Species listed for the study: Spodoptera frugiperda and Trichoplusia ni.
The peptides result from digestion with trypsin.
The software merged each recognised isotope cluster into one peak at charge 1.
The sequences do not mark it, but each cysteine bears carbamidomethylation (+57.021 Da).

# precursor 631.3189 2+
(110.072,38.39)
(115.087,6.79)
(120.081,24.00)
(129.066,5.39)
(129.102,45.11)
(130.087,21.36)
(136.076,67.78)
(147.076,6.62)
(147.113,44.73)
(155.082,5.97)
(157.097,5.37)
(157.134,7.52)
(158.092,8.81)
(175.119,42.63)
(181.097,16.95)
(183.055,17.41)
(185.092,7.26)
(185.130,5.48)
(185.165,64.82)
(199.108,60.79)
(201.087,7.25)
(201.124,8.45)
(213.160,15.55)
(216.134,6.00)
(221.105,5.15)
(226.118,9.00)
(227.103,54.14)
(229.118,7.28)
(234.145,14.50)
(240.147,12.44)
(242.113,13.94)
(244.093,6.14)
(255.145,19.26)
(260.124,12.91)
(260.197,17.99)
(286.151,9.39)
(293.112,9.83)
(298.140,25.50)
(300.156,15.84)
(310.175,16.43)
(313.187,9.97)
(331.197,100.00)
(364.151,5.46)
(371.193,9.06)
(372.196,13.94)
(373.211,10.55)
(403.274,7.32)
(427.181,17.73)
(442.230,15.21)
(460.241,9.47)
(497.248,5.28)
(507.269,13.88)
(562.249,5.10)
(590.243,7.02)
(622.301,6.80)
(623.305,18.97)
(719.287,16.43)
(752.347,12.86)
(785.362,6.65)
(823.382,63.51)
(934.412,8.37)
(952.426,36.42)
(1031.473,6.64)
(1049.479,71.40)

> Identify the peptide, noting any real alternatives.
LVPEAEYEPSK
Chance of being right: 99%

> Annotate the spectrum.
147.113 -> y1, 234.145 -> y2, 331.197 -> y3, 460.241 -> y4, 623.305 -> y5, 752.347 -> y6, 823.382 -> y7, 952.426 -> y8, 1049.479 -> y9, 213.160 -> b2, 129.102 -> y1-H2O, 130.087 -> y1-NH3, 216.134 -> y2-H2O, 313.187 -> y3-H2O, 442.230 -> y4-H2O, 934.412 -> y8-H2O, 1031.473 -> y9-H2O, 185.165 -> a2, 157.097 -> internal-PS-CO, 185.092 -> internal-PS, 199.108 -> internal-PE-CO, 201.087 -> internal-EA, 227.103 -> internal-PE, 293.112 -> internal-EY, 298.140 -> internal-PEA, 364.151 -> internal-AEY, 427.181 -> internal-PEAE, 590.243 -> internal-PEAEY, 719.287 -> internal-PEAEYE, 136.076 -> immonium Y

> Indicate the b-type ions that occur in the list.
b2.

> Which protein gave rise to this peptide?
DNA ligase (LOC118277500, A0A9R0DSC9, Spodoptera frugiperda), residues 226 to 236.